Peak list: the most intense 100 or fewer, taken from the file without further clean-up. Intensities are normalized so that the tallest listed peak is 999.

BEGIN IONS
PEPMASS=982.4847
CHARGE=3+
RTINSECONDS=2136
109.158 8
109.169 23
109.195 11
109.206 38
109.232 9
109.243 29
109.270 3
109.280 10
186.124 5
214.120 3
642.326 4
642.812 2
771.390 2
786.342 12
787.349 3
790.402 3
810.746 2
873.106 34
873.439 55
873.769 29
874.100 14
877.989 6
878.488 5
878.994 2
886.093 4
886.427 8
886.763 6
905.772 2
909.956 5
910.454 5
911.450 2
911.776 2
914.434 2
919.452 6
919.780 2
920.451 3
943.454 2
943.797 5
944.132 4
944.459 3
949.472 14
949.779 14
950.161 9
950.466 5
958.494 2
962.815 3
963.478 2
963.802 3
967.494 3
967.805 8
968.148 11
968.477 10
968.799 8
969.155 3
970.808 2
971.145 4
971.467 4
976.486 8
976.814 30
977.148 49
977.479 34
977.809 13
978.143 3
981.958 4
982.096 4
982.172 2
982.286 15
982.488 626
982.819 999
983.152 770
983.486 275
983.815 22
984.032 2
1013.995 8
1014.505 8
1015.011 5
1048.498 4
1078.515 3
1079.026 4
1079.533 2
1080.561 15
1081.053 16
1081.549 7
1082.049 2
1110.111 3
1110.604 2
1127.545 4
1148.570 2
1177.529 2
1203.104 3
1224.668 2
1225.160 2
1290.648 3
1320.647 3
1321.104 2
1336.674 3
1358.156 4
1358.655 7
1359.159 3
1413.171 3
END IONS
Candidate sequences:
  NVDGREDVLERLQMLEEERTNETAV, probability 0.99
Elemental formula: C120H201N37O47S; Theoretical neutral mass: 2944.4196 Da; Precursor mass error: +4.3 ppm; Backbone bonds with an ion: 9 of 24; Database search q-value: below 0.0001; Precursor neutral mass: 2944.432 Da; Order taken from the database: N1-V2, G4-D7, V8-E10, L12-L15, R19-V25
Fragment annotation:
982.819  precursor 3+ 13C
983.152  precursor 3+ 13C2
982.488  precursor 3+
983.486  precursor 3+ 13C3
873.439  y22 3+ 13C
977.148  precursor-NH3 3+ 13C
873.106  y22 3+
977.479  precursor-NH3 3+ 13C2
976.814  precursor-NH3 3+
873.769  y22 3+ 13C2
1080.561  y18 2+
949.472  b16 2+
874.100  y22 3+ 13C3
977.809  precursor-NH3 3+ 13C3
786.342  b7
1014.505  b17 2+ 13C
1013.995  b17 2+
976.486  precursor-H2O 3+
1358.655  y23-NH3 2+ 13C
919.452  y8
186.124  a2
910.454  y15 2+ 13C
909.956  y15 2+
1015.011  b17 2+ 13C2
642.326  b11 2+
1048.498  y9
1079.026  b18 2+ 13C
1358.156  y23-NH3 2+
1127.545  b10
1359.159  y23-NH3 2+ 13C2
787.349  b7 13C
790.402  y7
1078.515  b18 2+
214.120  b2
920.451  y8 13C
1079.533  b18 2+ 13C2
911.450  y23 3+
1177.529  y10

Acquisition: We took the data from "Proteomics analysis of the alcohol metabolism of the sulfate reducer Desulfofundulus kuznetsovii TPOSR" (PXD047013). The sample derives from Desulfofundulus sp. TPOSR. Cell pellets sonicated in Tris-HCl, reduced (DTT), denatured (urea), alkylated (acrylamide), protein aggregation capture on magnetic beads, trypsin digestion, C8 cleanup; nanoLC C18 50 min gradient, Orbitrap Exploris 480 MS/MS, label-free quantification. The sample: strain: TPOSR (DSM 110707); genome: GCF_011393055.1; material: cells; treatment: lactate (20 mM) as electron donor; time: mid-exponential phase. Peptides were produced with trypsin as the protease. The instrument was Orbitrap Exploris 480, and the fragmentation method was HCD.